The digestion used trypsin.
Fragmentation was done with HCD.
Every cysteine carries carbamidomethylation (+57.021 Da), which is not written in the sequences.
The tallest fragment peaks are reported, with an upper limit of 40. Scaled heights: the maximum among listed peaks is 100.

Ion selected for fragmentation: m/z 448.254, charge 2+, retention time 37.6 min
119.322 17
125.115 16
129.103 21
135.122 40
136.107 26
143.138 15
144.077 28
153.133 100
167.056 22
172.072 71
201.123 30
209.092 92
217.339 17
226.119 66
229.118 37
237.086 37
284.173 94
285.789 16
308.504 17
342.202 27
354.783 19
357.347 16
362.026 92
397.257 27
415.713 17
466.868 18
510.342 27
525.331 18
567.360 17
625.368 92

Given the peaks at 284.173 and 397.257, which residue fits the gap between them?
Spacing 113.084 -> leucine or isoleucine (L/I), residue mass 113.084.

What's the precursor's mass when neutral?
894.493 Da, from (m/z − 1.00728) × 2.

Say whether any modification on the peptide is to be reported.
Yes, namely a heavy SILAC label on K8.

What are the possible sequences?
NGVDLLMK(+6)
Chance of being right: 99%

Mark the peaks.
153.133 y1, 284.173 y2, 625.368 y5, 172.072 b2, 135.122 y1-H2O, 229.118 internal DL, 201.123 internal DL-CO, 144.077 a2, 397.257 y3, 342.202 internal DLL, 510.342 y4, 136.107 y1-NH3

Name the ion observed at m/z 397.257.
The ion observed at m/z 397.257 is y3. It represents the last 3 residues (LMK), charge 1+.

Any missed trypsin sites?
There are none.